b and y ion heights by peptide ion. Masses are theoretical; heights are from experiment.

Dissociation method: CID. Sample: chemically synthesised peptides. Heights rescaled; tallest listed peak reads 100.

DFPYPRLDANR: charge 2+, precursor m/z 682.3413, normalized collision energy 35
263.103[1] (b2);
289.162[1] (y2);
294.659[1] (y5^2+);
360.155[7] (b3);
360.199[7] (y3);
372.709[1] (y6^2+);
388.690[1] (b6^2+);
421.236[1] (y7^2+);
475.226[1] (y4);
502.745[1] (b8^2+);
502.767[1] (y8^2+);
523.219[1] (b4);
538.264[1] (b9^2+);
551.294[4] (y9^2+);
588.310[1] (y5);
620.271[1] (b5);
624.828[100] (y10^2+);
744.411[1] (y6);
776.373[1] (b6);
841.464[1] (y7);
889.457[4] (b7);
1004.484[7] (b8);
1004.527[7] (y8);
1075.521[1] (b9);
1101.580[1] (y9);
1189.564[1] (b10)

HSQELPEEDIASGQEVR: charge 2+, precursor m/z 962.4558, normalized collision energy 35
274.187[1] (y2);
353.157[3] (b3);
403.230[2] (y3);
430.235[1] (y8^2+);
475.714[1] (b8^2+);
482.199[10] (b4);
531.289[2] (y4);
533.228[1] (b9^2+);
552.270[1] (y10^2+);
588.310[6] (y5);
595.283[37] (b5);
625.288[1] (b11^2+);
665.318[3] (y12^2+);
668.804[1] (b12^2+);
675.342[12] (y6);
692.336[2] (b6);
697.315[1] (b13^2+);
746.379[14] (y7);
761.344[2] (b14^2+);
786.381[3] (y14^2+);
821.379[5] (b7);
825.866[1] (b15^2+);
850.410[3] (y15^2+);
859.463[24] (y8);
875.400[2] (b16^2+);
893.926[4] (y16^2+);
950.421[5] (b8);
974.490[10] (y9);
1065.448[11] (b9);
1103.533[9] (y10);
1178.532[6] (b10);
1232.575[4] (y11);
1249.570[8] (b11);
1329.628[100] (y12);
1336.602[3] (b12);
1442.712[12] (y13);
1521.682[1] (b14);
1571.755[6] (y14);
1650.724[3] (b15);
1699.813[7] (y15);
1749.793[3] (b16);
1786.845[2] (y16)

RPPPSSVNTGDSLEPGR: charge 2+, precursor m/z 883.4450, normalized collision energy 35
254.161[2] (b2);
329.193[31] (y3);
351.214[1] (b3);
418.225[1] (b8^2+);
448.267[1] (b4);
458.236[3] (y4);
466.228[1] (y9^2+);
497.259[1] (b10^2+);
523.249[1] (y10^2+);
535.299[1] (b5);
554.773[1] (b11^2+);
571.320[2] (y5);
598.289[1] (b12^2+);
616.299[1] (y12^2+);
622.331[2] (b6);
654.831[1] (b13^2+);
658.352[100] (y6);
708.342[2] (y14^2+);
721.399[4] (b7);
756.868[12] (y15^2+);
773.379[2] (y7);
796.389[2] (b16^2+);
805.394[19] (y16^2+);
830.400[5] (y8);
835.442[3] (b8);
931.448[2] (y9);
936.490[1] (b9);
993.511[2] (b10);
1045.491[2] (y10);
1108.538[85] (b11);
1144.559[1] (y11);
1195.570[1] (b12);
1231.591[1] (y12);
1308.654[4] (b13);
1318.623[1] (y13);
1415.676[6] (y14);
1437.697[50] (b14);
1512.729[9] (y15);
1534.750[1] (b15);
1591.771[3] (b16);
1609.782[13] (y16)

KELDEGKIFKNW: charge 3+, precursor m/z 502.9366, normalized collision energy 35
186.118[5] (b3^2+);
205.097[7] (y1);
224.121[1] (y3^2+);
258.145[3] (b2);
308.153[1] (b5^2+);
319.140[10] (y2);
336.664[1] (b6^2+);
354.197[12] (y5^2+);
371.229[3] (b3);
400.711[4] (b7^2+);
418.245[5] (y6^2+);
446.756[100] (y7^2+);
447.235[100] (y3);
457.253[9] (b8^2+);
486.256[51] (b4);
511.277[59] (y8^2+);
530.787[2] (b9^2+);
568.790[6] (y9^2+);
594.303[46] (y4);
615.298[22] (b5);
625.332[22] (y10^2+);
651.856[9] (b11^2+);
672.320[11] (b6);
689.854[47] (y11^2+);
707.388[24] (y5);
800.415[12] (b7);
835.482[1] (y6);
892.504[1] (y7);
913.499[1] (b8);
1021.547[1] (y8);
1060.567[3] (b9);
1136.573[1] (y9);
1188.662[1] (b10);
1249.658[1] (y10)